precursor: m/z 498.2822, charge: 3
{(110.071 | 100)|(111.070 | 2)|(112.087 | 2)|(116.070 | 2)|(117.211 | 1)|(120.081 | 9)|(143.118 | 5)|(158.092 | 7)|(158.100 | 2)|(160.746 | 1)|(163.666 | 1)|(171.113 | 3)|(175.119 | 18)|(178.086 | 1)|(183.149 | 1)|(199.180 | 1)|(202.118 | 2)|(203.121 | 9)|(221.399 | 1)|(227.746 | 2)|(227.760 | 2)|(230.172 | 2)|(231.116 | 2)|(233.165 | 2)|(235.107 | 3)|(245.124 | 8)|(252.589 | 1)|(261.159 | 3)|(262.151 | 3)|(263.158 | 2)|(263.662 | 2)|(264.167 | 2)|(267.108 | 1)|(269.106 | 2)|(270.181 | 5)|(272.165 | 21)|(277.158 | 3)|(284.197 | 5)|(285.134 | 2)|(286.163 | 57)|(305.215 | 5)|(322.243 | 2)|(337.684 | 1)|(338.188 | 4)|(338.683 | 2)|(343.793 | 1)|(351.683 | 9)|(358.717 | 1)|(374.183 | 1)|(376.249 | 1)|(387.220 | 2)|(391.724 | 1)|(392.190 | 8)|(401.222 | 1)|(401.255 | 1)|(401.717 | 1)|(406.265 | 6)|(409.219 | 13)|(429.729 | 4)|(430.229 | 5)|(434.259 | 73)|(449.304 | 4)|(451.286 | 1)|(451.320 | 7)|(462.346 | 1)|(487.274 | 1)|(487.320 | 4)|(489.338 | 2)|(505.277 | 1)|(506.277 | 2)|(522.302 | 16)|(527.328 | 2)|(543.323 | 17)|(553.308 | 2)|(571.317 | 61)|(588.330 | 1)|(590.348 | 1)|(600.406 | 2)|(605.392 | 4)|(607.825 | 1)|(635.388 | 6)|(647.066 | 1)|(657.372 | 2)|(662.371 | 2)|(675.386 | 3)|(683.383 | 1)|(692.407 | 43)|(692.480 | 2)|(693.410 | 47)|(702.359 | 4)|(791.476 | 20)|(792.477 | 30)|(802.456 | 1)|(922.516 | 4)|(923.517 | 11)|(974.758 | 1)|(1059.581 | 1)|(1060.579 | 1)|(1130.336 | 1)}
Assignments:
175.12 y1
262.15 y2
409.22 y3
522.30 y4
635.39 y5
692.41 y6
791.48 y7
922.52 y8
1059.58 y9
434.26 b1
571.32 b2
286.16 b2(2+)
702.36 b3
351.68 b3(2+)
401.22 b4(2+)
429.73 b5(2+)
158.09 y1-NH3
245.12 y2-NH3
392.19 y3-NH3
505.28 y4-NH3
675.39 y6-NH3
553.31 b2-H2O
277.16 b2-H2O(2+)
406.27 a1
543.32 a2
143.12 int GI-CO
171.11 int GI
203.12 int MV-CO
231.12 int MV
233.17 int IF-CO
235.11 int FS
261.16 int IF
269.11 int HM
270.18 int VGI
284.20 int GII
110.07 imm H
112.09 imm R-NH3
120.08 imm F
305.22 intact tag
430.23 b5(2+)+i
1060.58 y9+i
Sequence: [TMTpro]-EHMVGIIFSR [0.99]
PTMs: a TMTpro tag on the N-terminus; Mass error: +3.7 ppm; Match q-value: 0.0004; Protein: E3 ubiquitin-protein ligase MYCBP2 (MYCBP2, O75592); Protein positions: 3950-3959; Order taken from the database: none

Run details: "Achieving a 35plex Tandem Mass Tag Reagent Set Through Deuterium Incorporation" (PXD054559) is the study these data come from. The sample comes from Homo sapiens. Experimental condition: material: cells. Proteins were cut into peptides with trypsin. Dissociation method: HCD.